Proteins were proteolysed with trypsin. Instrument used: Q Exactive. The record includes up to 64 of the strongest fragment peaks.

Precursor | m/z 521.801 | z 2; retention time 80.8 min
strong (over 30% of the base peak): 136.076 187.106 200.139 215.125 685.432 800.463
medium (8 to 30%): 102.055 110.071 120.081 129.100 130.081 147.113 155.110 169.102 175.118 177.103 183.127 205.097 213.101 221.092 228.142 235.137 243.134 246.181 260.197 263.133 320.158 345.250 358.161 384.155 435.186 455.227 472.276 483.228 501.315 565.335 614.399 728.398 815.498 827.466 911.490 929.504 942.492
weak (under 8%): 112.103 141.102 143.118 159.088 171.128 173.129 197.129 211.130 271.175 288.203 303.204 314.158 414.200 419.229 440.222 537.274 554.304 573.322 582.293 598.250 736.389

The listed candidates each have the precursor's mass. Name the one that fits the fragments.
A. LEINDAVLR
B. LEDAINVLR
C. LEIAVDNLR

Chosen: B (LEDAINVLR). Matched b and y fragment ions: 5 for A, 9 for B and 5 for C.

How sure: 0.99
Peaks accounted for:
m/z 800.463: y7
m/z 685.432: y6
m/z 929.504: y8
m/z 175.118: y1
m/z 501.315: y4
m/z 243.134: b2
m/z 614.399: y5
m/z 358.161: b3
m/z 102.055: imm. E
m/z 911.490: y8-18
m/z 288.203: y2
m/z 271.175: y2-17
m/z 414.200: internal DAIN